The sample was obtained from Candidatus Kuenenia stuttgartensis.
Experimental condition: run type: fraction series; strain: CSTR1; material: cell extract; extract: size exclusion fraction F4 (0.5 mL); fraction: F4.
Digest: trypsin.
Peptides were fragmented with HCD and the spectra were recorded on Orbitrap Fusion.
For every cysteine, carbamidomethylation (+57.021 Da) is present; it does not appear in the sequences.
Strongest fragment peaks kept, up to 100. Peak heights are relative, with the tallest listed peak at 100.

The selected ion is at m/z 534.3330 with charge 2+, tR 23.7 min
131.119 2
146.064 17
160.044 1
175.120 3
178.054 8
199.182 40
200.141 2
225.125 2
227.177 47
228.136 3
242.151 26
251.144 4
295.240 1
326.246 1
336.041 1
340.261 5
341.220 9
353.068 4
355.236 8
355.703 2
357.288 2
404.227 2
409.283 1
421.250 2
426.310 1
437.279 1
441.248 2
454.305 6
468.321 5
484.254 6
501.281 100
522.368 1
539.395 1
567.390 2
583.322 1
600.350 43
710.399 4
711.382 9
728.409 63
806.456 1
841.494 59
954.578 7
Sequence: ILIQVPGATR (confidence 99%)
PTMs: none
Theoretical neutral mass: 1066.6499 Da
Mass error: +1.5 ppm
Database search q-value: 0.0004
Stretches of unproven order: G7-T9
Fragment annotation:
mz,ion
175.12,y1
199.18,a2
200.14,internal QV-CO
227.18,b2
228.14,internal QV
242.15,internal IQ
251.14,y5^2
340.26,b3
341.22,internal IQV
355.24,internal LIQ
355.70,y7-H2O^2
404.23,y4
421.25,y8^2
454.31,internal LIQV
468.32,b4
484.25,y5-NH3
501.28,y5
539.40,a5
567.39,b5
583.32,y6-NH3
600.35,y6
710.40,y7-H2O
711.38,y7-NH3
728.41,y7
841.49,y8
954.58,y9